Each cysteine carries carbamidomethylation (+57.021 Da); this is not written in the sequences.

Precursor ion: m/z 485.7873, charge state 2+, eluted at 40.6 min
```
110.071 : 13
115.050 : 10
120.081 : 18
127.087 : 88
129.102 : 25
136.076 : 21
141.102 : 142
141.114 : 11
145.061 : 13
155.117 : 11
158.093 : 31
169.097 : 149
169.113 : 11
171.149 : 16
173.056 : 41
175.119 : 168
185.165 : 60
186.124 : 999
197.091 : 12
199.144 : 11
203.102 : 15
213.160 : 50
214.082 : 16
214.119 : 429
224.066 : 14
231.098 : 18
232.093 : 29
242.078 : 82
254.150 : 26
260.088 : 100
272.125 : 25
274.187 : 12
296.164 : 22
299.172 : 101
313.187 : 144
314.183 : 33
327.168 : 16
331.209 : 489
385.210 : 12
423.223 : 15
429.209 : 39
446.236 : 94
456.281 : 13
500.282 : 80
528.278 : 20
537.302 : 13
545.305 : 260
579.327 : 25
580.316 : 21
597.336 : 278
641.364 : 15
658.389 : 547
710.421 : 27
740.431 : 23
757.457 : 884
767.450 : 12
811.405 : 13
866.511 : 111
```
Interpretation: NVVLVDGVR (confidence 0.99)
Modifications: none | Chemical formula: C42H75N13O13 | Precursor mass error: -0.7 ppm | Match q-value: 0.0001 | Neutral mass: 969.560 Da
Fragment matches:
145.061,int. DG-CO
158.093,y_1-NH3
171.149,int. VV-CO
173.056,int. DG
175.119,y_1
185.165,int. VL-CO
186.124,a_2
197.091,b_2-NH3
199.144,int. VV
213.160,int. VL
214.119,b_2
272.125,int. VDG
274.187,y_2
296.164,b_3-NH3
313.187,b_3
314.183,y_3-NH3
331.209,y_3
385.210,int. LVDG
429.209,y_4-NH3
446.236,y_4
528.278,y_5-NH3
545.305,y_5
641.364,y_6-NH3
658.389,y_6
740.431,y_7-NH3
757.457,y_7

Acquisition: Enzyme: trypsin. Data were collected with HCD fragmentation on Q Exactive.